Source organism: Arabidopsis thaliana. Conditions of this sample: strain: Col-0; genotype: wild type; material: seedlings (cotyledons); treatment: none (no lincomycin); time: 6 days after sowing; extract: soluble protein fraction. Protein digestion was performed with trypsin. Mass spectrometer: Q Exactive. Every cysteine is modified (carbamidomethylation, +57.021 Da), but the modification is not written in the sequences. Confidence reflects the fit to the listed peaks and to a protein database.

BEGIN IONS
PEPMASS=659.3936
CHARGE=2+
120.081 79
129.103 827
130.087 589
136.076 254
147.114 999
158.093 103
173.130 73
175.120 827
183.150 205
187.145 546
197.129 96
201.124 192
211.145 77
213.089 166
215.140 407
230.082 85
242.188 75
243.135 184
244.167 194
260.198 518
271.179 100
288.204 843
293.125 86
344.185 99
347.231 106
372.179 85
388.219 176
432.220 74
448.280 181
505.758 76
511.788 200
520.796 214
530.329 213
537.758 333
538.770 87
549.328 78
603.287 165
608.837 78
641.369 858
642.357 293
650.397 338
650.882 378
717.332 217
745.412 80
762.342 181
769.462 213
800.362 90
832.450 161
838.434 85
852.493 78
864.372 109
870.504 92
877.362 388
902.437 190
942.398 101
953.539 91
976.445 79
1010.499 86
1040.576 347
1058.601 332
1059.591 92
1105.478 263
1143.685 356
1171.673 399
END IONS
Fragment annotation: y1 +K = 147.11 | y2 +L = 260.20 | y3 +S = 347.23 | y4 +T = 448.28 | y5 +T = 549.33 | b6 = 769.46 | b7 +T = 870.50 | b9 +TS = 1058.60 | b10 +L = 1171.67 | y1-H2O = 129.10 | y1-NH3 = 130.09 | y2-H2O = 242.19 | b7-H2O = 852.49 | b8-H2O = 953.54 | b9-H2O = 1040.58 | b9-H2O^2 = 520.80 | a10 = 1143.69 | p-NH3^2 = 650.88 | int EEI = 372.18
Suggested sequence: KREEILTTSLK 99%
Elemental formula: C57H104N16O19 | Theoretical neutral mass: 1316.7664 Da | Precursor mass error: +4.8 ppm | Share of listed intensity explained: 38% | Precursor neutral mass: 1316.773 Da